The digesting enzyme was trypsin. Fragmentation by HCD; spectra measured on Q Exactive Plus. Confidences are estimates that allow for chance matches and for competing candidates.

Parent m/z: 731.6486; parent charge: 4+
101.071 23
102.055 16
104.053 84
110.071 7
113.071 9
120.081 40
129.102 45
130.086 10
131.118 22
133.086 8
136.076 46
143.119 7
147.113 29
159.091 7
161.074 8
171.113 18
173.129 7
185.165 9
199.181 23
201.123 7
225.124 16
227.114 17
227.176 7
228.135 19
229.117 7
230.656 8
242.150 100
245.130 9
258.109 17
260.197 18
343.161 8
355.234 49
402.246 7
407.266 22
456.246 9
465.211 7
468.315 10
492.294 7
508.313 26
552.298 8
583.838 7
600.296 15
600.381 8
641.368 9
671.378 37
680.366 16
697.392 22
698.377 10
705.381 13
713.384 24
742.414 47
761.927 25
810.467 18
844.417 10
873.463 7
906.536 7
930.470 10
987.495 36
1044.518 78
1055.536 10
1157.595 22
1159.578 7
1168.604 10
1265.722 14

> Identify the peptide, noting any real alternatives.
IQLIENLLDKVNEMIIGGGM[Oxidation]AFTFLK, secure, 99%

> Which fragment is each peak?
101.071  Imm-Q
102.055  Imm-E
104.053  Imm-M
120.081  Imm-F
129.102  y1-H2O+
130.086  y1-NH3+
143.119  internal IG-CO
147.113  y1+
171.113  internal IG
199.181  internal LI-CO
201.123  internal LD-CO
225.124  b2-NH3+
227.176  internal LI
228.135  internal NL
229.117  internal LD
242.150  b2+
245.130  internal MI
260.197  y2+
343.161  internal VNE
355.234  b3+
407.266  y3+
456.246  internal NLLD
468.315  b4+
508.313  y4+
761.927  b13++
930.470  y8+
987.495  y9+
1044.518  y10+
1157.595  y11+

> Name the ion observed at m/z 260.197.
The peak at m/z 260.197 is assigned to y2+, which represents the last 2 residues (LK), charge 1+.

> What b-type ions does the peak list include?
b2, b3, b4 and b13.